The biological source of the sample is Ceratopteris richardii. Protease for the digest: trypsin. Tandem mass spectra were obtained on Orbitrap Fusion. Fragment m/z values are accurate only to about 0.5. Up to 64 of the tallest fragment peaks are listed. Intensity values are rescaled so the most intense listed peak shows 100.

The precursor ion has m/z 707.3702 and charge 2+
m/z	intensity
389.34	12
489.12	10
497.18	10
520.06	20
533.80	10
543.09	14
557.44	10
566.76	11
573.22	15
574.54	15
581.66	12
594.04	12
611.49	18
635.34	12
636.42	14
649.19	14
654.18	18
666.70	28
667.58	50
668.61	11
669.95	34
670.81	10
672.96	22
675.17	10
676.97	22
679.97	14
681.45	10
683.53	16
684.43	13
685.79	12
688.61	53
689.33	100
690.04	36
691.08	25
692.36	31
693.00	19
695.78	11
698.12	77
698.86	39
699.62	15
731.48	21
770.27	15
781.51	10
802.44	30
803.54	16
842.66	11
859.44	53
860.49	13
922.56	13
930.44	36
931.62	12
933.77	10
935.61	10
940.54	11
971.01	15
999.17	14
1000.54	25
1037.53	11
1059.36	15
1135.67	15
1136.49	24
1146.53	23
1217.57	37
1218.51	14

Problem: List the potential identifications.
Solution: PVASEAGASAVVEAR (prob. 0.99)

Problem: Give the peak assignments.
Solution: 573.22 = y5, 698.12 = p-H2O++, 731.48 = y7, 770.27 = b9, 802.44 = y8, 803.54 = y8 13C, 859.44 = y9, 860.49 = y9 13C, 930.44 = y10, 931.62 = y10 13C, 940.54 = b11, 1146.53 = y12, 1217.57 = y13, 1218.51 = y13 13C

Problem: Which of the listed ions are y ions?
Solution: y5, y7, y8, y9, y10, y12 and y13.

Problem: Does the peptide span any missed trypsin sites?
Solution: Zero.

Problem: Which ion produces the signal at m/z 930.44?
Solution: That's y10 at m/z 930.44, in other words the last 10 residues (AGASAVVEAR), charge 1+.